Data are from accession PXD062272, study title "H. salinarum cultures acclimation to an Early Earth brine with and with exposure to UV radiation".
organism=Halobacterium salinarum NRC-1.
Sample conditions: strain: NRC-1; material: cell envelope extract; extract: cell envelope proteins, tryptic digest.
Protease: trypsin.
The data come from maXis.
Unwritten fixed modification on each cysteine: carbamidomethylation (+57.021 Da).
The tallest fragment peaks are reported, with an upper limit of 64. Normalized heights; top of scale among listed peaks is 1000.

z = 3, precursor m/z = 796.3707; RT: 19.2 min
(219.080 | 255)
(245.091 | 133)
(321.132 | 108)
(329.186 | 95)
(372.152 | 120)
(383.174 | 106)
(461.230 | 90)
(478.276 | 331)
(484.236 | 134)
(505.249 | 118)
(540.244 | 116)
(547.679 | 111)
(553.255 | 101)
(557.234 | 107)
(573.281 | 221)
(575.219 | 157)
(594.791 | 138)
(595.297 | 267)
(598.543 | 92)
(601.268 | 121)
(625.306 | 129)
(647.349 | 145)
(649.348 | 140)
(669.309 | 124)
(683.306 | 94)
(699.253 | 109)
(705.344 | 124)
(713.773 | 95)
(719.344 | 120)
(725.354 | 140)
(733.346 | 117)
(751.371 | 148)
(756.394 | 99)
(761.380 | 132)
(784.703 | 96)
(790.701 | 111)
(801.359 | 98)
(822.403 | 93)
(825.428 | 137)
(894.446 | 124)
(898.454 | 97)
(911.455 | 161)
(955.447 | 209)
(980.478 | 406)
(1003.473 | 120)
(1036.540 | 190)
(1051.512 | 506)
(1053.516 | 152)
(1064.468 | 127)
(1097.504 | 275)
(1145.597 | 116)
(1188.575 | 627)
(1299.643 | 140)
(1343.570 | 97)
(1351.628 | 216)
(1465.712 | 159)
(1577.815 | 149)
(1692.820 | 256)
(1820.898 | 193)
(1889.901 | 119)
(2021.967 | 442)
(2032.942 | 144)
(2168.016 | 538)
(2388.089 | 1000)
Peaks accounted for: 478.276: y4; 751.371: y7 +TGD; 822.403: y8 +A; 980.478: y10 +SA; 1051.512: y11 +A; 1188.575: y12 +H; 594.791: y12²⁺; 1351.628: y13 +Y; 1577.815: y15 +II; 1692.820: y16 +D; 1820.898: y18 +GA; 2021.967: y20 +NS; 219.080: b2 +SM; 1889.901: y19-H2O; 790.701: precursor-NH3³⁺
Possible identities: {"SMFNSGADIIYHASAATGDGVFR": "99%"}
Precursor error: -4.6 ppm
Matched intensity: 34%